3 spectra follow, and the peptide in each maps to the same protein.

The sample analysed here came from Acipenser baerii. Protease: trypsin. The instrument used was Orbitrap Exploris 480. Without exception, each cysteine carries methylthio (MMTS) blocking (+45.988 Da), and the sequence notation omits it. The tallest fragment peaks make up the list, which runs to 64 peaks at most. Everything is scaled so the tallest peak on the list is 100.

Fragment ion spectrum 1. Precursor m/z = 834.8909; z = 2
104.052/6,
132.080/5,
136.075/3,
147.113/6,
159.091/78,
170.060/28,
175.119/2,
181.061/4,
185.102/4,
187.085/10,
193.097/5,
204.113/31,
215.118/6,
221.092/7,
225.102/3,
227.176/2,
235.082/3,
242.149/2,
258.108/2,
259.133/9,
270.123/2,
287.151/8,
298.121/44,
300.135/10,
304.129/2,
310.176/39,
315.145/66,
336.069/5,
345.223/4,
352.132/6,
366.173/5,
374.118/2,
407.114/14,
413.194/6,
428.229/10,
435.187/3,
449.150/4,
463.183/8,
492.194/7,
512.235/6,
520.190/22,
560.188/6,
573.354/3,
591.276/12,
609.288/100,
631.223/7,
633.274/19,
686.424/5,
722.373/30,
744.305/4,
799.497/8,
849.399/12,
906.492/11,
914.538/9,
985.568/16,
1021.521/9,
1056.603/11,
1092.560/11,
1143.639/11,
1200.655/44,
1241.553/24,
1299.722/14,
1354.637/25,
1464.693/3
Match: WQICADAILPSN[Deamidated]YK 99%
Fragment matches:
136.075  immonium Y
147.113  y1
159.091  immonium W
227.176  IL internal
242.149  QI internal
258.108  ADA internal
287.151  a2
298.121  b2-NH3
310.176  y2
315.145  b2
336.069  CAD internal
428.229  b3
449.150  ICAD internal
463.183  PSN[Deamidated]Y internal
512.235  y4
591.276  y5-H2O
609.288  y5
722.373  y6
906.492  y8
1021.521  y9
1092.560  y10
1241.553  y11
1354.637  y12
1464.693  y13-H2O

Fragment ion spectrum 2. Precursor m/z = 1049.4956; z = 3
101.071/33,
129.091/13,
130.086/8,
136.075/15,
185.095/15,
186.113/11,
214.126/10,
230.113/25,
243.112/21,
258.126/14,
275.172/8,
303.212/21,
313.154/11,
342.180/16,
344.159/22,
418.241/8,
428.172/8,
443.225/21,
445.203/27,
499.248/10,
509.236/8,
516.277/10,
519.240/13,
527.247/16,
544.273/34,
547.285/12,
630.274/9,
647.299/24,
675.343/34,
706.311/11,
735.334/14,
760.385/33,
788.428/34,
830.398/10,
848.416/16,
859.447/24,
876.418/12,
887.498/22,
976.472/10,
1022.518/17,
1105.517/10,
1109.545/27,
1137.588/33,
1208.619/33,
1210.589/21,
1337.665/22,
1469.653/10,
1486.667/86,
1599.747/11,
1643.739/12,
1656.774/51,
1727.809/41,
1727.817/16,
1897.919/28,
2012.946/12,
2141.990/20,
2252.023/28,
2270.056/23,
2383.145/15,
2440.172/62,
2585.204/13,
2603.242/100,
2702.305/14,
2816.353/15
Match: TTQNVYGLQEN[Deamidated]GIAGICEASYVIQEDRK 98%
Fragment matches:
101.071  immonium Q
130.086  y1-NH3
136.075  immonium Y
185.095  b2-H2O
230.113  TQ internal
303.212  y2
313.154  b3-H2O
342.180  QNV internal
344.159  TQN internal
418.241  y3
428.172  b4-NH3
443.225  TQNV internal
445.203  b4
516.277  a5
527.247  b5-NH3
544.273  b5
547.285  y4
675.343  y5
735.334  y12-NH3 2+
788.428  y6
859.447  b8-H2O
887.498  y7
1137.588  y9
1208.619  y10
1337.665  y11
1469.653  y12-NH3
1486.667  y12
1599.747  y13
1656.774  y14
1727.809  y15
1897.919  y17
2012.946  y18
2141.990  y19
2252.023  y20-H2O
2270.056  y20
2383.145  y21
2440.172  y22
2585.204  y23-H2O
2603.242  y23
2702.305  y24
2816.353  y25

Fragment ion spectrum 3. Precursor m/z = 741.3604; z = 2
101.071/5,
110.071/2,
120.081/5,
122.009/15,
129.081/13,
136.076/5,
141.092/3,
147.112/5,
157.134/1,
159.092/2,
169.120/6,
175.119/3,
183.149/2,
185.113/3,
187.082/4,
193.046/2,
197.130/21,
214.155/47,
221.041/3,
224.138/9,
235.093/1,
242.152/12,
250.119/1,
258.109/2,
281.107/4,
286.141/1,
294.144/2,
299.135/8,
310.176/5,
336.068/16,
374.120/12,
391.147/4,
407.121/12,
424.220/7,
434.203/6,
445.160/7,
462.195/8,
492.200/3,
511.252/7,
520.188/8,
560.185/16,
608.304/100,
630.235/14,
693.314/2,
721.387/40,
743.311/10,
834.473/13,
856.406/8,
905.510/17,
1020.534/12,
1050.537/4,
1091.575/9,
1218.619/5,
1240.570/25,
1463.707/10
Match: QICADAILPSNYK 99%
Fragment matches:
101.071  a1
136.076  immonium Y
147.112  y1
193.046  CA-CO internal
214.155  a2
221.041  CA internal
224.138  b2-H2O
242.152  b2
258.109  ADA internal
299.135  PSN internal
310.176  y2
336.068  CAD internal
374.120  b3-NH3
391.147  b3
424.220  y3
445.160  b4-NH3
462.195  PSNY internal
511.252  y4
560.185  b5-NH3
608.304  y5
630.235  b6-H2O
721.387  y6
834.473  y7
856.406  b8-H2O
905.510  y8
1020.534  y9
1091.575  y10
1240.570  y11

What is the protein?
Vitellogenin (E1AW13).